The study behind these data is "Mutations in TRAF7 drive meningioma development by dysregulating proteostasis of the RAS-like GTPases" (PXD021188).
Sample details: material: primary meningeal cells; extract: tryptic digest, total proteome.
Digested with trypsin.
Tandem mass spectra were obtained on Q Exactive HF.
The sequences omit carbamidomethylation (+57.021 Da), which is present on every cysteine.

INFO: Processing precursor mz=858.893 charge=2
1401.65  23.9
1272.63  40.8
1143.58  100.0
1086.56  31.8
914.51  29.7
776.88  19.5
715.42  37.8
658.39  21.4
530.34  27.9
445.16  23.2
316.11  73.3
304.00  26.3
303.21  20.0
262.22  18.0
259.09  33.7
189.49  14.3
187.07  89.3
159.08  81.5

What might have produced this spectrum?
#1 DAEEEGGDQAGQNIRK [0.99]

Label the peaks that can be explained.
303.21 y2+ | 530.34 y4+ | 658.39 y5+ | 715.42 y6+ | 914.51 y8+ | 1086.56 y10+ | 1143.58 y11+ | 1272.63 y12+ | 1401.65 y13+ | 187.07 b2+ | 316.11 b3+ | 445.16 b4+ | 159.08 a2+ | 259.09 int EE

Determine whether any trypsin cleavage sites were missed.
1 (after R15).

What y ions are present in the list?
y2, y4, y5, y6, y8, y10, y11, y12 and y13.

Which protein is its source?
Pre-mRNA-splicing factor ATP-dependent RNA helicase PRP16 (DHX38, Q92620), residues 91 to 106.

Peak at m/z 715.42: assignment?
m/z 715.42 is labelled y6+, which refers to the last 6 residues (GQNIRK), charge 1+.